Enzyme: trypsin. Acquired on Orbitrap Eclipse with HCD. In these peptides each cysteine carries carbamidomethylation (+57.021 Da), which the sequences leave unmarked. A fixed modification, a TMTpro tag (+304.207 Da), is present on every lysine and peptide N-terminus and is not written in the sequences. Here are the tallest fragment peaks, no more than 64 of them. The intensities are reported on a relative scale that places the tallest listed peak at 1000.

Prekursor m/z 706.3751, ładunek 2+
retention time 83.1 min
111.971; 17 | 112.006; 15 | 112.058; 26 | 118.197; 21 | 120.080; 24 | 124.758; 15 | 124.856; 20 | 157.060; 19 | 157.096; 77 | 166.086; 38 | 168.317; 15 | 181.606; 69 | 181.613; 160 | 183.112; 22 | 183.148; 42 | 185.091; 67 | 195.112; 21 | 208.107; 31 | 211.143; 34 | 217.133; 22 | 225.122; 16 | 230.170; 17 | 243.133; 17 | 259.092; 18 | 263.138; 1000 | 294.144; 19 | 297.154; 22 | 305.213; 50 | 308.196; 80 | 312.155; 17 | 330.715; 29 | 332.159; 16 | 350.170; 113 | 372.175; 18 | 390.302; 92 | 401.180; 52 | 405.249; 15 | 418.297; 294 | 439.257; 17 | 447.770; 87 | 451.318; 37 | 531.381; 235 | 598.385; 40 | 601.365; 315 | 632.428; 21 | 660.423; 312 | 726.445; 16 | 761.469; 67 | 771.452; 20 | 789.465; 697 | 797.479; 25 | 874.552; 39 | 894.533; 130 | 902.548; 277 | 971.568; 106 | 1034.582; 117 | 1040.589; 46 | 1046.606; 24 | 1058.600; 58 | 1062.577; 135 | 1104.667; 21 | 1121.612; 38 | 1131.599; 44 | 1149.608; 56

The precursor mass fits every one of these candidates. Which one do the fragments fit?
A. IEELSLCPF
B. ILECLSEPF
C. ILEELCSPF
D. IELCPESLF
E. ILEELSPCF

(C)

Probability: 99%
Fragment ions: y2 at 263.138, b4 at 789.465, b3 at 660.423, b1 at 418.297, b5 at 902.548, b2 at 531.381, b6 at 1062.577, a6 at 1034.582, y3 at 350.170, a1 at 390.302, internal-SP-CO at 157.096, internal-SP at 185.091, a4 at 761.469, b7 at 1149.608, intact tag at 305.213, b7-H2O at 1131.599, a5 at 874.552, y1 at 166.086, a7 at 1121.612, immonium F at 120.080, a3 at 632.428, b4-H2O at 771.452, internal-EE at 259.092, internal-LEE at 372.175, internal-LE at 243.133, y3-H2O at 332.159, internal-LE-H2O at 225.122